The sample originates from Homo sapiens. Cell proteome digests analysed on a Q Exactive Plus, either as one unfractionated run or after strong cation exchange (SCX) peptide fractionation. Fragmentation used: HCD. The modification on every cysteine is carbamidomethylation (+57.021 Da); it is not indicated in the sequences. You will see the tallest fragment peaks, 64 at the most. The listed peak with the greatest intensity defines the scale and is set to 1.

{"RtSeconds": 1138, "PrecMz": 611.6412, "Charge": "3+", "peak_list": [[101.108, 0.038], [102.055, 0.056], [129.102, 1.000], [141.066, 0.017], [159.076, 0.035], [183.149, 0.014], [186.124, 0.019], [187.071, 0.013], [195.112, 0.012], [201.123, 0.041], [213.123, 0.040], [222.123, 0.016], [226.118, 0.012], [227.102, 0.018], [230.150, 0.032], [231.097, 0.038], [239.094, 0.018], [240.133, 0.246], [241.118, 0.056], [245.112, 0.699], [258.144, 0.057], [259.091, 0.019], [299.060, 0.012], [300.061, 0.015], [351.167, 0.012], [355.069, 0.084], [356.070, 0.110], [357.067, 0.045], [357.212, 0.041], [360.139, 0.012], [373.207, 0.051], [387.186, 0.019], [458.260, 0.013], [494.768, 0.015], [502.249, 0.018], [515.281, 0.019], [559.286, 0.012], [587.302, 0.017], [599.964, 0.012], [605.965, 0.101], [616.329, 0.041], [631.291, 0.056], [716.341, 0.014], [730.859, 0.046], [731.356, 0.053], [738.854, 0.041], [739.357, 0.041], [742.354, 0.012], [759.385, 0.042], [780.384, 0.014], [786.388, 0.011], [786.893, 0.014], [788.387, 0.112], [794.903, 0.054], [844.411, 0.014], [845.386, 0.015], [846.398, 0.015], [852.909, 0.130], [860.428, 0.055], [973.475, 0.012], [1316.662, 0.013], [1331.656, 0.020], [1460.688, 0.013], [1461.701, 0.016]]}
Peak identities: y2 +PE at 245.112, y3 +K at 373.207, y4 +E at 502.249, y5 +E at 631.291, y6 +K at 759.385, y7 +T at 860.428, y8^2 +K at 494.768, y9^2 +E at 559.286, y12^2 +TEE at 738.854, y13^2 +V at 788.387, y14^2 +E at 852.909, b2 +KE at 258.144, b3 +V at 357.212, b4 +T at 458.260, b5 +E at 587.302, b6 +E at 716.341, b7 +E at 845.386, b8 +K at 973.475, b11 +TKE at 1331.656, b12^2 +E at 730.859, b13^2 +K at 794.903, y2-H2O at 227.102, y6-NH3 at 742.354, b2-H2O at 240.133, b2-NH3 at 241.118, b13-NH3^2 at 786.388, a1 at 101.108, a2 at 230.150, prec-NH3^3 at 605.965, VT internal at 201.123, TE internal at 231.097, EE internal at 259.091, TEE internal at 360.139, EEK internal at 387.186, KEEK internal at 515.281, imm E at 102.055, b12^2 isotope at 731.356, y12^2 isotope at 739.357, b13-NH3^2 isotope at 786.893
Best candidate: KEVTEEEKTKEEKPE (0.99)
Precursor error: -1.8 ppm; Measured neutral mass: 1831.902 Da; Order not shown by the fragments: P14-E15